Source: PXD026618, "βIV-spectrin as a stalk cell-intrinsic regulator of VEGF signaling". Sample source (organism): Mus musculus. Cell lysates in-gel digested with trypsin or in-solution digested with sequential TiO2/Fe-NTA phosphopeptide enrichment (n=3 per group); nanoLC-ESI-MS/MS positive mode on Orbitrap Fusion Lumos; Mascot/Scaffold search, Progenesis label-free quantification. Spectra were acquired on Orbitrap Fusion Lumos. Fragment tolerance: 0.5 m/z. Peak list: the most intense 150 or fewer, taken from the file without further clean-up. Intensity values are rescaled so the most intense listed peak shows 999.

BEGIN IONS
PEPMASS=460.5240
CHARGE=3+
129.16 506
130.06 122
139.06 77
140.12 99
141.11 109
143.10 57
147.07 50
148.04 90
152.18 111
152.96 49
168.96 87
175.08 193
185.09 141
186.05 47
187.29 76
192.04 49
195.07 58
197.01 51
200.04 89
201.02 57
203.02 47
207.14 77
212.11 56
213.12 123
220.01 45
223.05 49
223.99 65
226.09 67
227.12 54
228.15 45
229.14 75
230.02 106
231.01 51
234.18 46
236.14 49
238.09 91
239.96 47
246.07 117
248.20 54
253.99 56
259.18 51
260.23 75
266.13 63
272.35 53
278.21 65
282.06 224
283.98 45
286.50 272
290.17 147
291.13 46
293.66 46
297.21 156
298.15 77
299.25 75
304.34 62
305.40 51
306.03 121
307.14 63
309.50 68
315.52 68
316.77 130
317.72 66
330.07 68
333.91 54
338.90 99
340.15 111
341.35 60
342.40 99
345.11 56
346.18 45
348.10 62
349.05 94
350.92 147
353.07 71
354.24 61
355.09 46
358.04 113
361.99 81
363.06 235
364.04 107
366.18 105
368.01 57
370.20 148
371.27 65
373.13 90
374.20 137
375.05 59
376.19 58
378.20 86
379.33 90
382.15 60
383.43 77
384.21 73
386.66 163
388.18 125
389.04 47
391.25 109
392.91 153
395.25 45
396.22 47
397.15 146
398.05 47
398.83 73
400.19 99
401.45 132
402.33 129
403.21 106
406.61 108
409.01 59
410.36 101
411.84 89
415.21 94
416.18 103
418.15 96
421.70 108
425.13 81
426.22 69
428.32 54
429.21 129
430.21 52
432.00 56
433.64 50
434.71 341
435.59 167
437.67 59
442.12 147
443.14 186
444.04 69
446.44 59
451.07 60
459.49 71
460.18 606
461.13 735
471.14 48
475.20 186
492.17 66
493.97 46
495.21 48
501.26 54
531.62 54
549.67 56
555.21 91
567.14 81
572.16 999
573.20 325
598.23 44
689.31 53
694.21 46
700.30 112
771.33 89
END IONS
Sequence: DNS[Phospho]DPAKPGNER, high
PTMs: phosphorylation on S3
Formula: C51H83N18O25P
Error: -0.9 ppm
Backbone bonds with an ion: 9 of 11
Observed mass: 1378.550 Da
Residues the ladder does not order: D1-N2, N10-E11
Fragment annotation: 175.08 -> y(1); 418.15 -> y(3); 475.20 -> y(4); 572.16 -> y(5); 700.30 -> y(6); 350.92 -> y(6)^2; 771.33 -> y(7); 434.71 -> y(8)^2; 230.02 -> b(2); 397.15 -> b(3); 398.05 -> b(3) iso1; 573.20 -> y(5) iso1